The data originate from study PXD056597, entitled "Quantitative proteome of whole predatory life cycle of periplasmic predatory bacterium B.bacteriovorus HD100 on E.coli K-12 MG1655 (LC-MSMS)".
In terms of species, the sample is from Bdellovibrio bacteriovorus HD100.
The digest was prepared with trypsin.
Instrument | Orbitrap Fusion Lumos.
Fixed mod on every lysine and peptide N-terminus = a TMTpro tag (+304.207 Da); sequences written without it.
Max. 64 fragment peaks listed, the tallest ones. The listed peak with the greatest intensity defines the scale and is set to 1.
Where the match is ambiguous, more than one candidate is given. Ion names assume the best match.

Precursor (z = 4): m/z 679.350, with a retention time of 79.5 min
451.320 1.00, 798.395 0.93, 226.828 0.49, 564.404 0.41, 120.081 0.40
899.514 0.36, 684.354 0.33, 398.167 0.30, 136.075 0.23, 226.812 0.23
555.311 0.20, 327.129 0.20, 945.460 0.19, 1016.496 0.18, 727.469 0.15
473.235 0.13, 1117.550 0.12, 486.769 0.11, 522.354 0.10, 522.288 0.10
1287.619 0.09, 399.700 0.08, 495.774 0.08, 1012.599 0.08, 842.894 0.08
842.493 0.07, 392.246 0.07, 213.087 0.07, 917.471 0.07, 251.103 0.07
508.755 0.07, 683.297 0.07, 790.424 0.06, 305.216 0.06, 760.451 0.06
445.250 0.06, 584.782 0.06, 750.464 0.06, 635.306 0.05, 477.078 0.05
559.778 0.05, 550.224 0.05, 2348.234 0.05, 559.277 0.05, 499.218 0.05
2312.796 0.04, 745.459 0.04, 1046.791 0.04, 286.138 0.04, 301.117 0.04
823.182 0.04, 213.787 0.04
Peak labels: Imm-F = 120.081, Imm-Y = 136.075, PD internal = 213.087, STP internal = 286.138, DNA internal = 301.117, intact tag = 305.216, PDN internal = 327.129, b1 = 392.246, PDNA internal = 398.167, y1 = 451.320, b2 = 555.311, y2 = 564.404, b3 = 684.354, y3 = 727.469, y12-H2O^2 = 790.424, b4 = 798.395, y4 = 842.493, y5 = 899.514, a5 = 917.471, b5 = 945.460, y6 = 1012.599, b6 = 1016.496, b7 = 1117.550, b9-H2O = 1287.619
Top hit: SYENFATSTPDNAIGDYLK, secure
PTMs: only the fixed ones
Bonds covered: 13 of 18
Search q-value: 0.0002
Protein match: S1 motif domain-containing protein (Bd0954, Q6MPA5)
Protein positions: 258-276
Organism: Bdellovibrio bacteriovorus
Neutral mass: 2713.371 Da
Order not fixed by the main ion series: S8-A13